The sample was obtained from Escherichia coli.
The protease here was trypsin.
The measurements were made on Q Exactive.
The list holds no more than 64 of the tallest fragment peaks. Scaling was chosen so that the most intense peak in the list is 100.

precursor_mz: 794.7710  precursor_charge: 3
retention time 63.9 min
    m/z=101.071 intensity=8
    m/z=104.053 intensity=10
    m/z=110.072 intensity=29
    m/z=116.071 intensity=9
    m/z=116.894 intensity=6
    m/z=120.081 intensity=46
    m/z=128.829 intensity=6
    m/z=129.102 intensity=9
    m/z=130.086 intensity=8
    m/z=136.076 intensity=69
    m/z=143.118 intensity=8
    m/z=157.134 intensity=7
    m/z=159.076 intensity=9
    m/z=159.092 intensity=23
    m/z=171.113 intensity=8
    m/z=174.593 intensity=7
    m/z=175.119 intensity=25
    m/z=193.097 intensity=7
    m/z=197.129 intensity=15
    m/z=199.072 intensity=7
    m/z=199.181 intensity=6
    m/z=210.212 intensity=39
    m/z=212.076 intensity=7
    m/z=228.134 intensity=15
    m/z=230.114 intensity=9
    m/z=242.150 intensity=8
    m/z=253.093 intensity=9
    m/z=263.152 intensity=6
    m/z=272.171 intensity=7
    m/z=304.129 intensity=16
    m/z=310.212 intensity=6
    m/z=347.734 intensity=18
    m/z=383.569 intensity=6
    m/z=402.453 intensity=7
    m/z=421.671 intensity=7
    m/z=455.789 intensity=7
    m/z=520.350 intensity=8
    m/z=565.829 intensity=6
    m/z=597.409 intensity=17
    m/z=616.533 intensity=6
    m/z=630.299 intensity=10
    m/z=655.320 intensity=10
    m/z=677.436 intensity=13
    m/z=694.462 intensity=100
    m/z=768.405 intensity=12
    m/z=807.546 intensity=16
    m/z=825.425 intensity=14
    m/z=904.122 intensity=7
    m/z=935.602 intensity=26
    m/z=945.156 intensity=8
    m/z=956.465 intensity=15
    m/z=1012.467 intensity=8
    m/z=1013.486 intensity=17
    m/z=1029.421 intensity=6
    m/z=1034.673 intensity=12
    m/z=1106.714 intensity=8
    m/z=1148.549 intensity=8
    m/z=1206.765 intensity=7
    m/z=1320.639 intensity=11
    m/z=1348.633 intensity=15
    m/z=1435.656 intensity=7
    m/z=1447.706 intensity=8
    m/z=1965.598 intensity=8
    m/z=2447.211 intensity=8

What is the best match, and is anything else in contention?
RFTSYIGMGYTAVQLPPVILR (confidence 99%)

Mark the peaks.
101.071: imm(Q)
104.053: imm(M)
120.081: imm(F)
136.076: imm(Y)
143.118: internal IG-28
171.113: internal IG
175.119: y(1)
197.129: internal PV
228.134: internal VQ
242.150: internal QL
310.212: internal PVI
347.734: y(6)^2
520.350: internal PPVIL
597.409: y(5)
630.299: b(11)-18^2
655.320: b(5)
677.436: y(6)-17
694.462: y(6)
768.405: b(6)
807.546: y(7)
825.425: b(7)
935.602: y(8)
956.465: b(8)
1013.486: b(9)
1034.673: y(9)
1206.765: y(11)
1320.639: a(12)
1348.633: b(12)
1447.706: b(13)

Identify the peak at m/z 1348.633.
m/z 1348.633 is identified as b(12), representing the first 12 residues (RFTSYIGMGYTA), charge 1+.

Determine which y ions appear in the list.
y1, y5, y6, y7, y8, y9 and y11.

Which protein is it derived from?
Glycine dehydrogenase (decarboxylating) (gcvP, Q8XD33), residues 80 to 100.